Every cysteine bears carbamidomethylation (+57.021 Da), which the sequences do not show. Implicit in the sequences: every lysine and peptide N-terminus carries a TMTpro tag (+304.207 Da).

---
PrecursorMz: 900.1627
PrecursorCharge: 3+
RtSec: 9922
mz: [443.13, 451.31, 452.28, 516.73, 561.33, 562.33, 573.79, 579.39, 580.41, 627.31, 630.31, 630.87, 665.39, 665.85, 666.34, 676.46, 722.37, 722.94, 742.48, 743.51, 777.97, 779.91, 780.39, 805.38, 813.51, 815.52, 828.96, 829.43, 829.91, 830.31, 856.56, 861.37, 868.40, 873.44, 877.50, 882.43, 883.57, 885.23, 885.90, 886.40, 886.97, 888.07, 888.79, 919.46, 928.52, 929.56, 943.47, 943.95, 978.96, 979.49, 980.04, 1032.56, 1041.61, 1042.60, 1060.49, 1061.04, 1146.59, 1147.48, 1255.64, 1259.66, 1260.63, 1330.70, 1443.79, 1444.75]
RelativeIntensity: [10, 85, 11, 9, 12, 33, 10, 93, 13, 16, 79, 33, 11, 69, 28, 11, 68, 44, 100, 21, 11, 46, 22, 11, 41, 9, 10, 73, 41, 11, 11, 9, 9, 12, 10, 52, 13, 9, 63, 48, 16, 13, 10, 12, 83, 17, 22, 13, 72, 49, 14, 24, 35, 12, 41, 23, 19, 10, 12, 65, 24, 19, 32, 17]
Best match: ELEENLNIAIDVIDAYQK
Conf.: 99%
Molecular formula: C108[13C]14H198N24[15N]4O39
Monoisotopic mass: 2697.4722 Da
Mass error: -2.2 ppm
Bond coverage: 15 of 17
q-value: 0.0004
Measured neutral mass: 2697.466 Da
Residues whose order the peaks leave open: E1-E3
Fragment matches: y1 (451.31), y1 M+1 (452.28), y2-H2O (561.33), y2 (579.39), y2 M+1 (580.41), b9^2 (665.85), b3 (676.46), b10^2 (722.37), y3 (742.48), y3 M+1 (743.51), b11^2 (779.91), b4 (805.38), y4 (813.51), b12^2 (829.43), b13^2 (885.90), b5 (919.46), y5 (928.52), y5 M+1 (929.56), b14^2 (943.47), b15^2 (978.96), b6 (1032.56), y6 (1041.61), y6 M+1 (1042.60), b16^2 (1060.49), b7 (1146.59), b7 M+1 (1147.48), y8 (1255.64), b8 (1259.66), b8 M+1 (1260.63), b9 (1330.70), b10 (1443.79), b10 M+1 (1444.75)

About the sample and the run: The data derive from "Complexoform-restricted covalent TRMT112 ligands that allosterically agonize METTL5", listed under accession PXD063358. The biological source of the sample is Homo sapiens. Sample details: strain: Ramos; material: cells; extract: streptavidin enrichment of probe-labelled proteins (protein-directed ABPP); method: TMT multiplex, MS3, Orbitrap; multiplexed conditions: DMSO or competitors FWG-1A, FWG-1B, FWG-2A, FWG-2B (50 µM, 3 h) followed by alkyne probes FWG-3A, FWG-3B, FWG-4A, FWG-4B (10 µM, 1 h); fraction: 07. Enzymatic digestion was performed using trypsin. MS2 fragmentation method: CID. The fragment scans are low resolution (about ±0.5 m/z).